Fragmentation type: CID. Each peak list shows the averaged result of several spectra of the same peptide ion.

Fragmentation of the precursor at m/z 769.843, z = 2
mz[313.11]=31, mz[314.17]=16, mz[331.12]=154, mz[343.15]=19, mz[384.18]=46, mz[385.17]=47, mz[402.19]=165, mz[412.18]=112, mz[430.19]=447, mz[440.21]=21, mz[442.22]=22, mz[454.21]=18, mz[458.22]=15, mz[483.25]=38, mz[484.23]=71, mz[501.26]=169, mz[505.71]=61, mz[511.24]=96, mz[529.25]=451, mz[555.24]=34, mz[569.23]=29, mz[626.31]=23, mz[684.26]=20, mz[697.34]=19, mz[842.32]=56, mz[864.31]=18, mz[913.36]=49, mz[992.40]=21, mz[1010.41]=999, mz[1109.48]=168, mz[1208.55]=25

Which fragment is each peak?
454.21 → y3+ +C[Carbamidomethyl]FK
569.23 → y4+ +D
684.26 → y5+ +D
842.32 → y7+ +AS
913.36 → y8+ +A
1010.41 → y9+ +P
505.71 → y9++
1109.48 → y10+ +V
555.24 → y10++
1208.55 → y11+ +V
331.12 → b4+
430.19 → b5+ +V
529.25 → b6+ +V
626.31 → b7+ +P
697.34 → b8+ +A
992.40 → y9-H2O+
313.11 → b4-H2O+
412.18 → b5-H2O+
511.24 → b6-H2O+
402.19 → a5+
501.26 → a6+
314.17 → internal DVV
343.15 → internal GADV

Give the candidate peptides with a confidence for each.
SGADVVPAASDDC[Carbamidomethyl]FK
Estimated confidence: 99%
Alternatives: -

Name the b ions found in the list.
b4, b5, b6, b7 and b8.

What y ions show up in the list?
y3, y4, y5, y7, y8, y9, y10 and y11.

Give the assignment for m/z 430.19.
Ion b5+ is the peak at m/z 430.19: the first 5 residues (SGADV), charge 1+.

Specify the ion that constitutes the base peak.
The m/z 1010.41 peak is y9+, meaning the last 9 residues (PAASDDCFK), charge 1+.